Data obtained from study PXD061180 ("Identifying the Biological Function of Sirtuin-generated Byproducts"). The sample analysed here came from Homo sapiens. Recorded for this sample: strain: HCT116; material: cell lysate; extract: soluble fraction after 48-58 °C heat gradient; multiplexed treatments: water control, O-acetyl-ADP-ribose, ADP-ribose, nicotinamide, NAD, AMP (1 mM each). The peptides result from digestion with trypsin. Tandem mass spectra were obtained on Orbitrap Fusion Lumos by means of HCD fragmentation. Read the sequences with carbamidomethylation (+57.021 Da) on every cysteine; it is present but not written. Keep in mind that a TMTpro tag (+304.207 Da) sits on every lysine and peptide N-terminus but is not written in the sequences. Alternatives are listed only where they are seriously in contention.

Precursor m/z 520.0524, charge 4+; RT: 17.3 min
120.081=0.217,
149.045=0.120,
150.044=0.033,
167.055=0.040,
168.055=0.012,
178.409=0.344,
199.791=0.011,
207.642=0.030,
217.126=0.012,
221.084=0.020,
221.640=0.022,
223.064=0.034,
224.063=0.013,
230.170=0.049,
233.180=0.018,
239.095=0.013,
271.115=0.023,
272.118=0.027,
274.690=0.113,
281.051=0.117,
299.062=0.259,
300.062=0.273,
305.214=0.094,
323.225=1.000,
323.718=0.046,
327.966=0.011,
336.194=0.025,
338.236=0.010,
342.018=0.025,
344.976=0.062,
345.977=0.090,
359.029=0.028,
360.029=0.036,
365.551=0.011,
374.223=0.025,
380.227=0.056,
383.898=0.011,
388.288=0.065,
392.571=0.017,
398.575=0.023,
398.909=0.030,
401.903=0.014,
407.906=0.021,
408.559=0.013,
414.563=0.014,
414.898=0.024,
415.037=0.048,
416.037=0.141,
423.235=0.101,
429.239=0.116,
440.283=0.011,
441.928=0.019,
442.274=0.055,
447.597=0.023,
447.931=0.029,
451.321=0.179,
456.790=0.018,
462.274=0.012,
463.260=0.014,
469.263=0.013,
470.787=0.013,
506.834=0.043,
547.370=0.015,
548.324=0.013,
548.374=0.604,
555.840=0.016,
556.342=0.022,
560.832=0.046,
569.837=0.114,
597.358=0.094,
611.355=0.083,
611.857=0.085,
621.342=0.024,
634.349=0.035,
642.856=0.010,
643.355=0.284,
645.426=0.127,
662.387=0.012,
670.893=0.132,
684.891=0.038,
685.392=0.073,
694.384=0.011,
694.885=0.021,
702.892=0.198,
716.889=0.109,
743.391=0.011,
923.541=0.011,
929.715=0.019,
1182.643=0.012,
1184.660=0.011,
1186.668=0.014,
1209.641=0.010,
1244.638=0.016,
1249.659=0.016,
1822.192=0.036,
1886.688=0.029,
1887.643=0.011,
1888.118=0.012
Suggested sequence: HTQIRPTM[Oxidation]FPPK (0.99)
Mods: oxidation on M8 | Chemical formula: C82[13C]14H155N21[15N]4O23S | Monoisotopic mass: 2076.1799 Da | Matched intensity: 33% | Protein: RNA cytosine C(5)-methyltransferase NSUN2 (NSUN2, Q08J23) | Residues: 385-396
Annotated peaks: 548.374 [y2] | 643.355 [b8++] | 120.081 [immonium F] | 451.321 [y1] | 645.426 [y3] | 429.239 [b8+++] | 569.837 [b7++] | 274.690 [y2++] | 716.889 [b9++] | 305.214 [intact tag] | 380.227 [b7+++] | 442.274 [b1] | 560.832 [b7-H2O++] | 634.349 [b8-H2O++] | 336.194 [b3++] | 221.640 [b1++] | 470.787 [b5++] | 462.274 [b5-NH3++] | 923.541 [b5-NH3]